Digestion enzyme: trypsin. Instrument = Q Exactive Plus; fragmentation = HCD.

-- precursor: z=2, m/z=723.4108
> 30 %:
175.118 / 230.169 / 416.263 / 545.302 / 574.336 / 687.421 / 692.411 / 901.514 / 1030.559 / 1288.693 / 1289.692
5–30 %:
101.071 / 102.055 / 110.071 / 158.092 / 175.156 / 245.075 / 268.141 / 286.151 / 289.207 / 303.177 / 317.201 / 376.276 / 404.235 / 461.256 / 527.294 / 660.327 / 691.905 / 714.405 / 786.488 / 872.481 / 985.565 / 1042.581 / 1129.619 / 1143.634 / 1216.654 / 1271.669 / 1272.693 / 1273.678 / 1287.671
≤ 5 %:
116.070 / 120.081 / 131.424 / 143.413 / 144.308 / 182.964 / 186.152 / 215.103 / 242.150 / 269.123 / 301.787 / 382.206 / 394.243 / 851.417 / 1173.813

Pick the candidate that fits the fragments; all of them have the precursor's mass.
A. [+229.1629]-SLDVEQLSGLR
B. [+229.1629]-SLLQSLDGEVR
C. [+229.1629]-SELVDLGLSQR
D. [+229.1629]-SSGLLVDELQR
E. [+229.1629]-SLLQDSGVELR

D fits best.

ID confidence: 0.99
Fragment ions: 545.30 (y4) | 230.17 (intact tag) | 175.12 (y1) | 901.51 (b7) | 687.42 (b5) | 574.34 (b4) | 416.26 (y3) | 1030.56 (b8) | 786.49 (b6) | 317.20 (b1) | 714.41 (p-H2O²⁺) | 1129.62 (y10) | 286.15 (y2-NH3) | 461.26 (b3) | 872.48 (y7) | 158.09 (y1-NH3) | 303.18 (y2) | 527.29 (y4-H2O) | 1042.58 (y9) | 660.33 (y5) | 102.06 (immonium E) | 289.21 (a1) | 985.57 (y8) | 101.07 (immonium Q) | 245.08 (internal DE) | 1143.63 (b9) | 404.24 (b2) | 242.15 (internal LQ) | 215.10 (internal VD)